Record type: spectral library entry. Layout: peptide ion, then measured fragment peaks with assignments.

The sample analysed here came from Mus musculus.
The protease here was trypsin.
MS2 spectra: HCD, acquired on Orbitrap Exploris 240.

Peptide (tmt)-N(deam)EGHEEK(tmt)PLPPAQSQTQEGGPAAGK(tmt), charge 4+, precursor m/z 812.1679
110.070 ... 45 imm H
141.100 ... 67 int PA-CO
169.095 ... 77 int PA
212.100 ... 60 int GGP
216.095 ... 79 int QS
228.104 ... 48
230.110 ... 66 int QT
230.166 ... 252 whole tag
248.177 ... 74
258.105 ... 60 int QE
266.146 ... 84 int PPA
297.151 ... 62 int PAQ
298.099 ... 46
336.711 ... 105 y5²⁺
345.192 ... 311 b1
366.208 ... 43
376.270 ... 132 y1
394.202 ... 176 int PPAQ
428.554 ... 130 b7³⁺
433.291 ... 630 y2
463.697 ... 44 b6²⁺
481.233 ... 49 int PPAQS
489.266 ... 61
498.261 ... 61
498.598 ... 206 b9³⁺
504.327 ... 562 y3
530.947 ... 94 b10³⁺
575.362 ... 259 y4
586.403 ... 48
592.652 ... 51
609.289 ... 94 int PPAQSQ
628.329 ... 118
629.662 ... 98 b13³⁺
642.325 ... 411 b7²⁺
668.311 ... 69 b4
672.413 ... 592 y5
690.851 ... 147 b8²⁺
692.324 ... 79
729.370 ... 54
729.434 ... 271 y6
733.394 ... 433
738.386 ... 62 b9-H2O²⁺
747.391 ... 999 b9²⁺
773.922 ... 80
786.454 ... 516 y7
795.918 ... 181 b10²⁺
797.350 ... 48 b5
865.963 ... 63
879.963 ... 186 b12²⁺
897.487 ... 72 y8-H2O
915.495 ... 243 y8
926.386 ... 102 b6
930.494 ... 46
939.458 ... 47
943.991 ... 131 b13²⁺
978.501 ... 69 b14-H2O²⁺
978.998 ... 92 b14-NH3²⁺
987.505 ... 58 b14²⁺
1043.554 ... 61 y9
1144.595 ... 65 y10
1149.588 ... 96
1283.647 ... 80 b7
1465.786 ... 58 a9
1493.774 ... 140 b9
Confidence in the match: 99%

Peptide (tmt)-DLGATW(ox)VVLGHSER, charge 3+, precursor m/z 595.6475
110.070 ... 187 imm H
120.079 ... 53
136.074 ... 23
157.074 ... 20
158.058 ... 78
167.090 ... 30 int GH-CO
171.146 ... 22
175.084 ... 999
175.116 ... 152 y1
178.058 ... 21
185.162 ... 26
195.084 ... 90 int GH
225.094 ... 29 int HS
228.106 ... 25
230.166 ... 64 whole tag
248.177 ... 46
258.119 ... 24
264.626 ... 63 y4²⁺
274.151 ... 46
282.115 ... 33 int GHS
293.136 ... 43 y5²⁺
304.157 ... 27 y2
308.167 ... 49 int LGH
335.187 ... 38
345.191 ... 77 b1
349.677 ... 39 y6²⁺
374.161 ... 26 y3-NH3
376.270 ... 26
379.240 ... 23
391.187 ... 70 y3
407.234 ... 20 int VLGH
422.225 ... 35
430.280 ... 25 a2
436.223 ... 75
458.272 ... 55 b2
511.217 ... 27 y4-NH3
515.294 ... 178 b3
528.243 ... 72 y4
550.227 ... 21
558.336 ... 90 a4
568.239 ... 55 y5-NH3
585.264 ... 425 y5
586.330 ... 337 b4
643.350 ... 132
643.389 ... 21
659.383 ... 95 a5
668.367 ... 27
669.366 ... 829 b5-H2O
680.338 ... 22 y6-H2O
681.319 ... 38 y6-NH3
687.375 ... 529 b5
698.345 ... 511 y6
762.379 ... 20
780.390 ... 31 y7-NH3
797.412 ... 422 y7
845.420 ... 35
861.451 ... 59 a6
871.435 ... 113 b6-H2O
889.446 ... 361 b6
896.479 ... 163 y8
960.517 ... 36 a7
988.512 ... 114 b7
1087.583 ... 22 b8
1098.556 ... 24 y9
Confidence in the match: 90%